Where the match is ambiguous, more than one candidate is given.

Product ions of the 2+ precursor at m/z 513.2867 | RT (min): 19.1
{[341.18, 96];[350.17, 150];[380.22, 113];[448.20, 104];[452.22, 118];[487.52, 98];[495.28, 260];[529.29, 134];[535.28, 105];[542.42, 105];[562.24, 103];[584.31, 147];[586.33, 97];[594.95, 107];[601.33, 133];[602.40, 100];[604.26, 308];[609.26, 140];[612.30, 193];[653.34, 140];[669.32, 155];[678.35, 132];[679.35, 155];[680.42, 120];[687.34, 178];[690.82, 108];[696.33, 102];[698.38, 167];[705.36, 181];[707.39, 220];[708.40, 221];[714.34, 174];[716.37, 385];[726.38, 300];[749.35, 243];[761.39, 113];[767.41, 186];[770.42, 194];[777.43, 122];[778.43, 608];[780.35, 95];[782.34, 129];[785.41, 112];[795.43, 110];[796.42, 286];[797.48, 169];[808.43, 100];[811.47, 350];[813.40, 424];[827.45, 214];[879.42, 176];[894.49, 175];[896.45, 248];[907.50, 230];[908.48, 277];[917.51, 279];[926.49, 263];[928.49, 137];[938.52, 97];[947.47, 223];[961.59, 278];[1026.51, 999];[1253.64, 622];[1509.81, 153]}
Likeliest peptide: LAASVHQATK [probable]
Modifications: none
Elemental formula: C44H76N14O14
Mass error: -7.5 ppm
Explained intensity: 11%
Bond coverage: 4 of 9
Protein: DNA cross-link repair 1A protein (DCLRE1A, Q6PJP8)
Taxon: Homo sapiens
Neutral mass: 1024.559 Da
Residues the ladder does not order: L1-A3, S4-V5, H6-Q7, T9-K10
Peaks accounted for:
y5	584.31
b7	707.39
b8-17	761.39
y7	770.42
b8	778.43
y9-18	894.49

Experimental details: The sample material stems from Homo sapiens. Digestion protease: trypsin. The peptides were measured on timsTOF Pro 2.